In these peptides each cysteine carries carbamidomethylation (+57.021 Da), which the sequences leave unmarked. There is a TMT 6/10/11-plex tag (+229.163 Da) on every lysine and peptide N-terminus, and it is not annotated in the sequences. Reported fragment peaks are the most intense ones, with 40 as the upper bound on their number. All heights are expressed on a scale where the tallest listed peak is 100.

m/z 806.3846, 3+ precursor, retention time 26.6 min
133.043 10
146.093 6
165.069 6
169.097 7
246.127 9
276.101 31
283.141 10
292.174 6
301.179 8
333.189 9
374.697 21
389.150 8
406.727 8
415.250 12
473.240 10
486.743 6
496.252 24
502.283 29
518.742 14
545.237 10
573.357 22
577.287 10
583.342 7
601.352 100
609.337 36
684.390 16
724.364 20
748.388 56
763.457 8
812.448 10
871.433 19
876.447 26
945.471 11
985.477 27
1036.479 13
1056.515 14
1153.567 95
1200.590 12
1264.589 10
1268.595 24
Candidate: GQSVM[Oxidation]QCIDPANFDIYTGR, probability 99%
Formula: C100[13C]4H162N27[15N]O34S2; Mass error: -1.4 ppm; Bonds covered: 15 of 18; Taxon: Chlamydomonas reinhardtii; Order not shown by the fragments: G1-Q2, T17-R19
Annotated peaks:
133.043: immonium C(cam)
169.097: int. PA
276.101: int. M[Oxidation]Q
283.141: int. PAN
333.189: y3
389.150: int. CID
415.250: b2
496.252: y4
502.283: b3
545.237: int. PANFD
573.357: a4
577.287: y10 2+
583.342: b4-H2O
601.352: b4
609.337: y5
684.390: b5-CH4SO
724.364: y6
748.388: b5
812.448: b6-CH4SO
871.433: y7
876.447: b6
985.477: y8
1036.479: b7
1056.515: y9
1153.567: y10
1200.590: b9-CH4SO
1264.589: b9
1268.595: y11

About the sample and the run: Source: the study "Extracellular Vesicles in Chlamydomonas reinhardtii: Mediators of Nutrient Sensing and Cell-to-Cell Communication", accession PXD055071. Sample origin: Chlamydomonas reinhardtii. Sample conditions: material: extracellular vesicles from culture medium. Proteins were cut into peptides with trypsin. Instrument and fragmentation method: Orbitrap Fusion, HCD.